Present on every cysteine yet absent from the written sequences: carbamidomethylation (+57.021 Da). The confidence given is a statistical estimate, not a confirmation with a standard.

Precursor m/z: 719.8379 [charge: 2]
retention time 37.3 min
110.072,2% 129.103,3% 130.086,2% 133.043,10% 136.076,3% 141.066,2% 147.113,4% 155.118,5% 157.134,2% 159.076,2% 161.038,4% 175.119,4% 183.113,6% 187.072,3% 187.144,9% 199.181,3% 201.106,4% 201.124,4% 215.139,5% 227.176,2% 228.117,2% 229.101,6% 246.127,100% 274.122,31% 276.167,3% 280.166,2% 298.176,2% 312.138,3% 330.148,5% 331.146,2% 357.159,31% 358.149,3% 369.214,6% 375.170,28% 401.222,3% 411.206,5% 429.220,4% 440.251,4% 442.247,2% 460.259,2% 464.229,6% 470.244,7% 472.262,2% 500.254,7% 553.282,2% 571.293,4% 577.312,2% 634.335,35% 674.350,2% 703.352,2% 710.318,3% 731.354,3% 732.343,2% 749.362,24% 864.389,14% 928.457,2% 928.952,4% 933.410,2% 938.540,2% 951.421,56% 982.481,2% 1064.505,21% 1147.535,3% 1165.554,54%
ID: CITISDN(+0.98)GIGMTR
Certainty: 99%
PTMs: deamidation on N7
Chemical formula: C57H99N17O22S2
Calculated mass: 1437.6592 Da
Precursor mass error: +1.4 ppm
Share of listed intensity explained: 78%
Bond coverage: 10 of 12
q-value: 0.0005
Protein match: Chaperone protein HtpG (htpG, Q7N0P4)
Position in protein: 75-87
Interpreted peaks:
m/z 175.119: y1
m/z 276.167: y2
m/z 464.229: y4
m/z 577.312: y5
m/z 634.335: y6
m/z 749.362: y7
m/z 864.389: y8
m/z 951.421: y9
m/z 1064.505: y10
m/z 1165.554: y11
m/z 274.122: b2
m/z 375.170: b3
m/z 731.354: y7-18
m/z 933.410: y9-18
m/z 1147.535: y11-18
m/z 357.159: b3-18
m/z 470.244: b4-18
m/z 133.043: a1
m/z 246.127: a2
m/z 183.113: int IS-18
m/z 187.144: int IT-28
m/z 201.124: int IS
m/z 215.139: int IT

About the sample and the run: Sampled organism(s): Photorhabdus laumondii. Digest: trypsin. Note that the instrument was Q Exactive.